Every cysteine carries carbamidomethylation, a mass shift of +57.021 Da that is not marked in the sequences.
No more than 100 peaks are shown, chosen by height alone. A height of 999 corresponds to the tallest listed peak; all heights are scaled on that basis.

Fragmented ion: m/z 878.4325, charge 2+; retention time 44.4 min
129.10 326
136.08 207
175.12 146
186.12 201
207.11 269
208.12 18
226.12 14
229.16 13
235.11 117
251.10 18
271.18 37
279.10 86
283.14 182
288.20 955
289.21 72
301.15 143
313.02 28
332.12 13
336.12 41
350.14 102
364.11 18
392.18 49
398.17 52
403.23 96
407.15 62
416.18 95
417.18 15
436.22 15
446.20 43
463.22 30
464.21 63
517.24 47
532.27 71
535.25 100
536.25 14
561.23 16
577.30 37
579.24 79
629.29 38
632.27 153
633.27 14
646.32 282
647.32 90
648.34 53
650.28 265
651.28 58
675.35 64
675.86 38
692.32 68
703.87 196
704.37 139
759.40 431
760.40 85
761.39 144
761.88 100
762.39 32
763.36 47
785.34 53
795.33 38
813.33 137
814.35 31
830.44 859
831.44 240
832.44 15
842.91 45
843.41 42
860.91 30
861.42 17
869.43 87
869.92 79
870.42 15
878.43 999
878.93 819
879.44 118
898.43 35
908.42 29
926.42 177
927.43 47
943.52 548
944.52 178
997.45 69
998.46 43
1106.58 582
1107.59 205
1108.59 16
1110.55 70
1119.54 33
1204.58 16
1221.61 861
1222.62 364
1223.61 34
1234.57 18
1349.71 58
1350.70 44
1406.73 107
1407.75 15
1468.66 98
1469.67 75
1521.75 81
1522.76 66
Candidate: AYDGKDYLALNEDLR
How sure: 50%
Alternatives: AYDGKDYIALNEDLR (prob. 50%)
Precursor neutral mass: 1754.850 Da
Fragment assignments under the best match:
m/z 136.08: Y immonium
m/z 175.12: y1
m/z 186.12: internal GK
m/z 207.11: a2
m/z 208.12: a2 13C
m/z 235.11: b2
m/z 251.10: internal YD-28
m/z 271.18: y2-17
m/z 279.10: internal YD
m/z 288.20: y2
m/z 289.21: y2 13C
m/z 301.15: internal DGK
m/z 332.12: b3-18
m/z 336.12: internal YDG
m/z 350.14: b3
m/z 392.18: internal DYL
m/z 398.17: b7-18^2
m/z 403.23: y3
m/z 407.15: b4
m/z 416.18: internal DGKD
m/z 417.18: internal DGKD 13C
m/z 463.22: internal DYLA
m/z 464.21: internal YDGK
m/z 517.24: b5-18
m/z 532.27: y4
m/z 535.25: b5
m/z 536.25: b5 13C
m/z 629.29: y5-17
m/z 632.27: b6-18
m/z 633.27: b6-18 13C
m/z 646.32: y5
m/z 647.32: y5 13C
m/z 650.28: b6
m/z 651.28: b6 13C
m/z 675.35: y11^2
m/z 675.86: y11^2 13C
m/z 703.87: y12^2
m/z 704.37: y12^2 13C
m/z 759.40: y6
m/z 760.40: y6 13C
m/z 761.39: y13^2
m/z 795.33: b7-18
m/z 830.44: y7
m/z 831.44: y7 13C
m/z 832.44: y7 13C2
m/z 842.91: y14^2
m/z 843.41: y14^2 13C
m/z 869.43: p-18^2
m/z 869.92: p-18^2 13C
m/z 870.42: p-18^2 13C2
m/z 878.43: p^2
m/z 878.93: p^2 13C
m/z 879.44: p^2 13C2
m/z 898.43: a8
m/z 908.42: b8-18
m/z 926.42: b8
m/z 927.43: b8 13C
m/z 943.52: y8
m/z 944.52: y8 13C
m/z 1106.58: y9
m/z 1107.59: y9 13C
m/z 1108.59: y9 13C2
m/z 1110.55: b10
m/z 1204.58: y10-17
m/z 1221.61: y10
m/z 1222.62: y10 13C
m/z 1223.61: y10 13C2
m/z 1349.71: y11
m/z 1406.73: y12
m/z 1468.66: b13
m/z 1469.67: b13 13C
m/z 1521.75: y13
m/z 1522.76: y13 13C

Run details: Species of origin: Homo sapiens. Frag. method: HCD.